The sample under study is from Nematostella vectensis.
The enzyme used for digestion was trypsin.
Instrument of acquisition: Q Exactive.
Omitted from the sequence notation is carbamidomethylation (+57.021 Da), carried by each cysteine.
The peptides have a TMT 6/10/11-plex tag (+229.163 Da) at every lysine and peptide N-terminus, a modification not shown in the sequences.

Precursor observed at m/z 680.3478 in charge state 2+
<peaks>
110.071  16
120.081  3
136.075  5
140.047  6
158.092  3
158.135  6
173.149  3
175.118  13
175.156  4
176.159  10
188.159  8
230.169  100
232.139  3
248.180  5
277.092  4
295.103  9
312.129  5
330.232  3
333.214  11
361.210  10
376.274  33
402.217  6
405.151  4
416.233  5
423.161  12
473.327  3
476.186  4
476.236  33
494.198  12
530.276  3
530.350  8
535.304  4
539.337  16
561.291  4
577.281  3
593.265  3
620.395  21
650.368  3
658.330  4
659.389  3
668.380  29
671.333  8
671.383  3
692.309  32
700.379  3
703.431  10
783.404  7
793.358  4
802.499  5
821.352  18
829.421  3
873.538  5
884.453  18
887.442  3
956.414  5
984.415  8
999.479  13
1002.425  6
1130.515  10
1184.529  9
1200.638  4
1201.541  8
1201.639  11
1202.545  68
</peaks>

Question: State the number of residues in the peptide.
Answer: 7 residues in total.

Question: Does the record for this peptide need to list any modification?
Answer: Nope.

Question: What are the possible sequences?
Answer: MDTDEYK (prob. 99%)

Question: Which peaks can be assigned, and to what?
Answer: 136.08 is Imm-Y, 230.17 is whole tag, 333.21 is a1, 361.21 is b1, 376.27 is y1, 476.24 is b2, 539.34 is y2, 577.28 is b3, 650.37 is y3-H2O, 668.38 is y3, 671.33 is parent-H2O++, 692.31 is b4, 783.40 is y4, 793.36 is a5, 821.35 is b5, 884.45 is y5, 956.41 is a6, 984.42 is b6, 999.48 is y6

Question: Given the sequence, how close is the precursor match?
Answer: Calculated m/z 680.3470 implies an error of +1.2 ppm.

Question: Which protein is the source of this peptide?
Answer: Succinate dehydrogenase [ubiquinone] iron-sulfur subunit, mitochondrial (NEMVEDRAFT_v1g181975, A7RU24), residues 235 to 241.

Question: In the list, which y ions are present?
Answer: y1, y2, y3, y4, y5 and y6.

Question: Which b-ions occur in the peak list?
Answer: b1, b2, b3, b4, b5 and b6.